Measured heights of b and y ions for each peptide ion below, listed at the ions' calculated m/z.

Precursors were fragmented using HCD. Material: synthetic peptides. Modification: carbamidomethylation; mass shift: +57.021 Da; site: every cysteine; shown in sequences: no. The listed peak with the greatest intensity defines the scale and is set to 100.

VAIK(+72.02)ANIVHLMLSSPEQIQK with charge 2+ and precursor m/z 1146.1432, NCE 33
1549.877 <25> [b14]
1509.809 <41> [y13]
1410.741 <71> [y12]
1375.813 <43> [b12]
1262.729 <50> [b11]
1160.598 <68> [y10]
1131.688 <74> [b10]
1029.557 <39> [y9]
1018.604 <91> [b9]
916.473 <61> [y8]
881.545 <29> [b8]
829.441 <44> [y7]
782.477 <63> [b7]
742.409 <100> [y6]
669.393 <33> [b6]
645.357 <23> [y5]
555.350 <31> [b5]
516.314 <33> [y4]
484.313 <61> [b4]
388.255 <47> [y3]
275.171 <36> [y2]
171.113 <47> [b2]
147.113 <46> [y1]

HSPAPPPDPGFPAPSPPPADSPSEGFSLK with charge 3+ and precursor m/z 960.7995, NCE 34
1612.785 <28> [y16]
1452.691 <25> [b15]
1428.701 <40> [y14]
1331.648 <51> [y13]
1268.606 <22> [b13]
1234.595 <57> [y12]
1100.516 <36> [b11]
1066.505 <11> [y10]
953.448 <41> [b10]
951.478 <43> [y9]
864.446 <22> [y8]
799.373 <57> [b8]
714.854 <100> [y14^2]
666.328 <89> [y13^2]
617.801 <19> [y12^2]
393.188 <32> [b4]
347.229 <11> [y3]
260.197 <10> [y2]
225.098 <28> [b2]
147.113 <43> [y1]

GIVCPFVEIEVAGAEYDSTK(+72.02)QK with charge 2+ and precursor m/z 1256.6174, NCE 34
1739.833 <23> [y15]
1497.707 <28> [y13]
1368.664 <39> [y12]
1314.676 <23> [b12]
1269.596 <100> [y11]
1198.559 <93> [y10]
1070.500 <28> [y8]
941.457 <41> [y7]
778.394 <37> [y6]
773.401 <18> [b7]
663.367 <74> [y5]
576.335 <34> [y4]
527.265 <28> [b5]
475.287 <37> [y3]
270.181 <32> [b3]
171.113 <42> [b2]
147.113 <16> [y1]